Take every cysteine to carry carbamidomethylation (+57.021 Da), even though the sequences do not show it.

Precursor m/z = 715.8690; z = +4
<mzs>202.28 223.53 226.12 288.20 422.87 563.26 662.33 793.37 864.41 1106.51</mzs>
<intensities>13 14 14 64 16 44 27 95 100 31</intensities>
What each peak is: y(2) +IR = 288.20, y(4) +CD = 563.26, y(5) +V = 662.33, y(6) +M = 793.37, y(7) +A = 864.41
Suggested sequence: LEKPVIAAVNGFALGGGCELAMVCDIR
Confidence: possible, 60%
Other contenders: none
Observed mass: 2859.447 Da

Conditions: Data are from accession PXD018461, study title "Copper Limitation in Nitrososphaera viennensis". The origin of the sample is Nitrososphaera viennensis EN76. Conditions of this sample: strain: EN76; material: cells; treatment: copper limitation (TETA chelator); time: 13 days; extract: TRIzol protein extract. Proteolytic enzyme: trypsin. Mass spectrometer: Q Exactive Plus. Processing: isotope clusters collapsed and converted to charge 1; other peaks left as measured.